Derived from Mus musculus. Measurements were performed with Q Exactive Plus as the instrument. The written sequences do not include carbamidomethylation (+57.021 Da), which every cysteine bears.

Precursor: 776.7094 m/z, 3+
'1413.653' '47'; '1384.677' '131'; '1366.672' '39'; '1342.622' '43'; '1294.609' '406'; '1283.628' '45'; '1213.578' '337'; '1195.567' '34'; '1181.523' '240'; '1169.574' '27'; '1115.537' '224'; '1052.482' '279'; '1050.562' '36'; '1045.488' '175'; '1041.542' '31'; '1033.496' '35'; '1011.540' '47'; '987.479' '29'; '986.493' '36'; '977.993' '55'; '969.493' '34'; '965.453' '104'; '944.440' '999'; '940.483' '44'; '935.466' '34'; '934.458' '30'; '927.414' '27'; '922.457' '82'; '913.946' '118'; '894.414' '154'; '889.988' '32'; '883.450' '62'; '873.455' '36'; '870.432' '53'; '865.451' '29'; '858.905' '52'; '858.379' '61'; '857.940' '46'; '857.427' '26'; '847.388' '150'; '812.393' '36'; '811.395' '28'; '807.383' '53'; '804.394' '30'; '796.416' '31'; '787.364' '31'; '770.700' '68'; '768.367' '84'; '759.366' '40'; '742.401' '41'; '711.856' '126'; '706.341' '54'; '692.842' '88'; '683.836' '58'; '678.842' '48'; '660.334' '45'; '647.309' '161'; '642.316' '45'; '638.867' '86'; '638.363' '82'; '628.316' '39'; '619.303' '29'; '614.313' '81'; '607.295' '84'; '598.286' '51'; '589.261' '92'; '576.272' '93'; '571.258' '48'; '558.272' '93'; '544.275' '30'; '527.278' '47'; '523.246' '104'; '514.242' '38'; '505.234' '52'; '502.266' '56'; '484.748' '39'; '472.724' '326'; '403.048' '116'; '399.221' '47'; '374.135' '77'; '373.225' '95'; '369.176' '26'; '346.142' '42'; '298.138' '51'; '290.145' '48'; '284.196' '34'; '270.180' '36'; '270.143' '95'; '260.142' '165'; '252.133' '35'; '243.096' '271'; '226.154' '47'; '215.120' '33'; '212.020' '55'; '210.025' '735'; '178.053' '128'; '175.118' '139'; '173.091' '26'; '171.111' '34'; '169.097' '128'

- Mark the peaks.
  944.44 -> y9; 1213.58 -> y12; 472.72 -> y9²⁺; 243.10 -> b2; 1115.54 -> b10; 1045.49 -> y10; 260.14 -> internal MK; 647.31 -> y6; 847.39 -> y8; 175.12 -> y1; 1384.68 -> b13; 169.10 -> internal PA; 913.95 -> y18²⁺; 523.25 -> y10²⁺; 270.14 -> internal PAT; 558.27 -> b10²⁺; 576.27 -> y5; 589.26 -> b5; 692.84 -> b13²⁺; 768.37 -> b15-NH3²⁺; 607.30 -> y12²⁺; 374.14 -> b3; 770.70 -> p-H2O³⁺; 683.84 -> b13-H2O²⁺; 977.99 -> y19²⁺; 870.43 -> y17²⁺; 505.23 -> y4; 298.14 -> internal AEP; 598.29 -> b11-NH3²⁺; 290.15 -> y2; 571.26 -> b5-H2O; 1413.65 -> y14; 527.28 -> internal PTKAE; 642.32 -> b12²⁺; 1283.63 -> b12; 1342.62 -> y13; 346.14 -> a3; 759.37 -> a7; 484.75 -> b9-H2O²⁺; 1366.67 -> b13-H2O; 514.24 -> y10-H2O²⁺; 986.49 -> b9; 252.13 -> internal PAT-H2O; 1195.57 -> b11-NH3; 787.36 -> b7; 927.41 -> y9-NH3; 369.18 -> internal AEPA; 173.09 -> internal AT

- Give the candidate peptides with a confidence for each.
  * [Acetyl]-AEMKSPTKAEPATPAEAAQSDR | high, 99%

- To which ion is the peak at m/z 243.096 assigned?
  That's b2 at m/z 243.096, in other words the first 2 residues (AE), charge 1+.

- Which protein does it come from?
  Myb-binding protein 1A (Mybbp1a, Q7TPV4), residues 2 to 23.

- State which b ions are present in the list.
  b2, b3, b5, b7, b9, b10, b12 and b13.